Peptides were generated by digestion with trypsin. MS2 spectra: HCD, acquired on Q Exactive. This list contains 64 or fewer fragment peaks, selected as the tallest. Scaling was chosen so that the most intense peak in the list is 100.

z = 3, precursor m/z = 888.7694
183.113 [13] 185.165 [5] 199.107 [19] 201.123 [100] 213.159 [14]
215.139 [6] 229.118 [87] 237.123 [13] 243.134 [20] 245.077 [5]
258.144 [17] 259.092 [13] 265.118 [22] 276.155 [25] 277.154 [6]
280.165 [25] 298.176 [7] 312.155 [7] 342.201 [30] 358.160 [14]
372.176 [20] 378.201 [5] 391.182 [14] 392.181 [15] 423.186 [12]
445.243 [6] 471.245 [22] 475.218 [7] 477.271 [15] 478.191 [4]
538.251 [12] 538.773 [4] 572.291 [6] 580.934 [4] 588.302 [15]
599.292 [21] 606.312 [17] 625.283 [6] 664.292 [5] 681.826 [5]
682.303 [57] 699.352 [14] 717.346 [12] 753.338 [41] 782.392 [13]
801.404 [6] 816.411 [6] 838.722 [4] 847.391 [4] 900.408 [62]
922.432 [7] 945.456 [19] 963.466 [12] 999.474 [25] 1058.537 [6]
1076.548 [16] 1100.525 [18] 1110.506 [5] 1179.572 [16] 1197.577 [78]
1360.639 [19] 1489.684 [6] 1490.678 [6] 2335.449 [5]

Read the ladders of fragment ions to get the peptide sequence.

The precursor, m/z 888.7694 with charge state 3+, has neutral mass 2663.286 Da.

y series, C-terminal residue first, counted from water plus a proton (19.018):
y2 276.155: +257.137 = a gap that could be E + K, or R + T
y3 391.182: +115.027 = D
y4 538.251: +147.069 = F
y5 625.283: +87.032 = S
y6 682.303: +57.020 = G
y7 753.338: +71.035 = A
y8 900.408: +147.070 = F
y9 999.474: +99.066 = V
y10 1100.525: +101.051 = T
y11 1197.577: +97.052 = P
y12 1360.639: +163.062 = Y
y13 1489.684: +129.045 = E
Remainder from the last y ion to MH+: 1174.61 = a stretch that the mass alone does not identify

Stepping through the b ions from the N-terminus, beginning from a proton (1.007):
b2 229.118: +228.111 = a gap that could be D + L/I, or E + V, or M + P
b3 342.201: +113.083 = L/I
b4 471.245: +129.044 = E
b6 699.352: +228.107 = a gap that could be D + L/I, or E + V, or M + P
b8 963.466: +264.114 = a gap that could be T + Y
b9 1076.548: +113.082 = L/I

From b 1076.548, y 1489.684 and the neutral mass: 99.07 = V

Partial sequence: [228.111 Da]LE[228.107 Da][264.114 Da]LVEYPTVFAGSFD[257.137 Da]. Each L may be isoleucine.

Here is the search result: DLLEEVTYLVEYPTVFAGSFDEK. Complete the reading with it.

DL accounts for the 228.111 gap (calc. 228.111).
EV accounts for the 228.107 gap (calc. 228.111).
TY accounts for the 264.114 gap (calc. 264.111).
EK accounts for the 257.137 gap (calc. 257.138).
Its calculated mass is 2663.289 Da, and the precursor gives 2663.286.

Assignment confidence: very strong
Peak annotations: 185.17 LV-CO internal | 199.11 PT internal | 201.12 a2 | 213.16 LV internal | 215.14 LE-CO internal | 229.12 b2 | 237.12 TY-CO internal | 243.13 LE internal | 245.08 DE internal | 258.14 y2-H2O | 259.09 EE internal | 265.12 TY internal | 276.16 y2 | 277.15 YL internal | 280.17 PTV-H2O internal | 298.18 PTV internal | 342.20 b3 | 358.16 EEV internal | 372.18 LEE internal | 378.20 TYL internal | 391.18 y3 | 392.18 VEY internal | 445.24 PTVF internal | 471.25 b4 | 477.27 VTYL internal | 538.25 y4 | 599.29 y11^2 | 625.28 y5 | 664.29 y6-H2O | 682.30 y6 | 699.35 b6 | 753.34 y7 | 782.39 b7-H2O | 900.41 y8 | 945.46 b8-H2O | 963.47 b8 | 999.47 y9 | 1058.54 b9-H2O | 1076.55 b9 | 1100.53 y10 | 1179.57 y11-H2O | 1197.58 y11 | 1360.64 y12 | 1489.68 y13 | 1490.68 y13 isotope